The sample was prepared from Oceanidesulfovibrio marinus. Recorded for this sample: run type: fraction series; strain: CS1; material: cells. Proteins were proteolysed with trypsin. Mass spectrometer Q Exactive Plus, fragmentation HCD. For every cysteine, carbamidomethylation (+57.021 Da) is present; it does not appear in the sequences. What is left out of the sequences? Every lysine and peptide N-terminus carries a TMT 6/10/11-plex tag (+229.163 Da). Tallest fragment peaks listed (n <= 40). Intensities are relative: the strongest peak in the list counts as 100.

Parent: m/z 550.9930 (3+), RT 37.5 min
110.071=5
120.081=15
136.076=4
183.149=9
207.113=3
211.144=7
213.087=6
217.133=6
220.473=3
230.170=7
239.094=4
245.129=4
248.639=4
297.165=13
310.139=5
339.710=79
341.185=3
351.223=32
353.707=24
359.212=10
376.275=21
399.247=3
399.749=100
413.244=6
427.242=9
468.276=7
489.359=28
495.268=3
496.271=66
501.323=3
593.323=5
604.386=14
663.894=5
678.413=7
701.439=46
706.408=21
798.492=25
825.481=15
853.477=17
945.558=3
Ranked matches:
* EHPLFPPDLK (high, 99%)
Mods: only the fixed ones
Elemental formula: C73[13C]8H125N15[15N]2O19
Monoisotopic mass: 1649.9547 Da
Intensity explained: 83%
Cleavages seen: 9 of 9
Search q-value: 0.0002
Matched peaks:
m/z 110.071: H immonium
m/z 120.081: F immonium
m/z 183.149: int PL-CO
m/z 211.144: int PL
m/z 213.087: int PD
m/z 217.133: int FP-CO
m/z 230.170: intact tag
m/z 245.129: int FP
m/z 248.639: b2^2
m/z 297.165: b3^2
m/z 310.139: int PPD
m/z 351.223: y4^2
m/z 353.707: b4^2
m/z 359.212: b1
m/z 376.275: y1
m/z 399.749: y5^2
m/z 427.242: b5^2
m/z 468.276: a2
m/z 489.359: y2
m/z 495.268: int HPLF
m/z 496.271: b2
m/z 593.323: b3
m/z 604.386: y3
m/z 678.413: a4
m/z 701.439: y4
m/z 706.408: b4
m/z 798.492: y5
m/z 825.481: a5
m/z 853.477: b5
m/z 945.558: y6